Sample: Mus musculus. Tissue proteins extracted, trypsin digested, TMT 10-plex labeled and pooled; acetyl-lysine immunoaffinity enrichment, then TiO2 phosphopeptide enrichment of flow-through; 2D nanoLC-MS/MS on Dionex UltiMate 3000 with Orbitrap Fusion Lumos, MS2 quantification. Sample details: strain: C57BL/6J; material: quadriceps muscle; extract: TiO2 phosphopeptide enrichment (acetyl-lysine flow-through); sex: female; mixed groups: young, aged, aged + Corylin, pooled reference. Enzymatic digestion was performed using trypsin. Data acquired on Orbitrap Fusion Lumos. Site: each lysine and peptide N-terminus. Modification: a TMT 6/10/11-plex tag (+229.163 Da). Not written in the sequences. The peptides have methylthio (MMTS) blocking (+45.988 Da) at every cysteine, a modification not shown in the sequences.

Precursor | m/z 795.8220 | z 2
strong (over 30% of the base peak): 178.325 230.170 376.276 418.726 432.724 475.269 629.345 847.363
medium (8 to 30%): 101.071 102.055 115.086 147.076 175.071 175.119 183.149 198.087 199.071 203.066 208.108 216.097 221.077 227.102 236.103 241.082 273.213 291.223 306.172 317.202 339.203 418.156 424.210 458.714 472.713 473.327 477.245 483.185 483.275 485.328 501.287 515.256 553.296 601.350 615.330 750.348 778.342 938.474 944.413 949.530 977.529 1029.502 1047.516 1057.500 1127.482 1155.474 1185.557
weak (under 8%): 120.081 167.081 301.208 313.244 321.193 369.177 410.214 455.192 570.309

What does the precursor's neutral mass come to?
1589.629 Da. Working: subtract the proton mass 1.00728 from the m/z, then multiply by 2.

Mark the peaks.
[(221.077, "y2"), (317.202, "b1"), (501.287, "b3"), (629.345, "b4"), (778.342, "b5"), (1155.474, "b8"), (203.066, "y2-H2O"), (418.156, "y4-H2O"), (483.275, "b3-H2O"), (847.363, "b6-H3PO4"), (944.413, "b7-H3PO4"), (1057.500, "b8-H3PO4"), (1185.557, "b9-H3PO4"), (601.350, "a4"), (750.348, "a5"), (1127.482, "a8"), (339.203, "PIQ internal"), (101.071, "immonium Q"), (230.170, "cleaved tag")]

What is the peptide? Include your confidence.
SPSQCS(ph)PIQSSD
Match confidence: 0.99

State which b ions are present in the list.
b1, b3, b4, b5 and b8.